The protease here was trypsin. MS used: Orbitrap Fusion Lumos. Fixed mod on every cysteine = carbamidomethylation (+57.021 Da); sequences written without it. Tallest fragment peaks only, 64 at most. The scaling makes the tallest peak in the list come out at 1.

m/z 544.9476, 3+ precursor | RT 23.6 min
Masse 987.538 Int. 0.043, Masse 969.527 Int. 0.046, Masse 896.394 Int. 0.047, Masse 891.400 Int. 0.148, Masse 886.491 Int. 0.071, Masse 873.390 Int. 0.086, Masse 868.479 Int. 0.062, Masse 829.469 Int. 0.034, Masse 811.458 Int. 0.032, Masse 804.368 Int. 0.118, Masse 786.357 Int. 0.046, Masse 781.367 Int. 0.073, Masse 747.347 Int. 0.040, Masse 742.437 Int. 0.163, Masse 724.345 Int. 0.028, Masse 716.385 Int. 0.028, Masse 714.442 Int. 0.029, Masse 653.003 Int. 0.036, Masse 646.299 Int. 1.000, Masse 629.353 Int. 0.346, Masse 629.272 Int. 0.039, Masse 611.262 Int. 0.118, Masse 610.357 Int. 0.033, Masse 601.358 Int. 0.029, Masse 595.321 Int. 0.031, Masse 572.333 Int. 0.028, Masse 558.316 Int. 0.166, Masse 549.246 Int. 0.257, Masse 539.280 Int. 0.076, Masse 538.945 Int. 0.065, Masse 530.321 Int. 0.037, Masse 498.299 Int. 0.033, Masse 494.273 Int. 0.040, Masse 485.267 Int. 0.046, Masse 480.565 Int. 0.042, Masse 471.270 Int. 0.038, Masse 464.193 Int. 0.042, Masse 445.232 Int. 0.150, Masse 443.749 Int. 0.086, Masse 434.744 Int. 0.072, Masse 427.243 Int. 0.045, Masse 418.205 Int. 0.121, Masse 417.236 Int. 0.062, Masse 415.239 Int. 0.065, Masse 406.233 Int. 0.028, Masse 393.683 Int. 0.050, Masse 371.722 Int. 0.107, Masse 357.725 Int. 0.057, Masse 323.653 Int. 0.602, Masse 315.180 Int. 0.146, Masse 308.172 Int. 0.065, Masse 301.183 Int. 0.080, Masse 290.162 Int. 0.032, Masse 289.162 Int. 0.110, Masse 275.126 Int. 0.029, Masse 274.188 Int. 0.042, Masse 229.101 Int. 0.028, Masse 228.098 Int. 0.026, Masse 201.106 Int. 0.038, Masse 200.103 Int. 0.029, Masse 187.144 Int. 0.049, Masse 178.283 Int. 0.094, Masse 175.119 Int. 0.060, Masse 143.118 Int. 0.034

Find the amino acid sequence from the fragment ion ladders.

The precursor sits at m/z 544.9476 with charge 3+, so the neutral mass is 1631.821 Da.

y series from the C-terminal end, starting value H2O + H+ (19.018):
y1 175.119: +156.101 = R
y2 289.162: +114.043 = N
y3 418.205: +129.043 = E
y4 549.246: +131.041 = M
y5 646.299: +97.053 = P
y6 747.347: +101.048 = T
y7 804.368: +57.021 = G
y8 891.400: +87.032 = S
From: last y ion; to: whole peptide (MH+); difference: 741.43 = a gap, left open

From the N-terminus, the b series, with one proton (1.007) as its origin:
b? 308.172: +307.165 = a gap, left open
b? 445.232: +137.060 = H
b? 558.316: +113.084 = L/I
b? 629.353: +71.037 = A
b? 742.437: +113.084 = L/I
b? 829.469: +87.032 = S
b? 886.491: +57.022 = G
b? 987.538: +101.047 = T

Partial sequence: <gap 307.165>HLALSGTPMENR. L stands for leucine or isoleucine, which have the same mass.

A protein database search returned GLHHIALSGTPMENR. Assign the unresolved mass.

GLH accounts for the 307.165 gap (calc. 307.164).
Total: 1631.820 Da calculated, 1631.821 Da from the precursor.

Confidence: 0.99
Interpreted peaks: 175.119 y1, 289.162 y2, 418.205 y3, 549.246 y4, 275.126 y4^2+, 646.299 y5, 323.653 y5^2+, 747.347 y6, 804.368 y7, 891.400 y8, 308.172 b3, 445.232 b4, 558.316 b5, 629.353 b6, 315.180 b6^2+, 742.437 b7, 371.722 b7^2+, 829.469 b8, 415.239 b8^2+, 886.491 b9, 443.749 b9^2+, 987.538 b10, 494.273 b10^2+, 629.272 y5-17, 786.357 y7-18, 393.683 y7-18^2+, 873.390 y8-18, 290.162 b3-18, 811.458 b8-18, 406.233 b8-18^2+, 868.479 b9-18, 434.744 b9-18^2+, 969.527 b10-18, 485.267 b10-18^2+, 143.118 a2, 417.236 a4, 530.321 a5, 601.358 a6, 714.442 a7, 538.945 p-18^3+, 201.106 PM-28 internal, 229.101 PM internal, 539.280 p-18^3+ isotope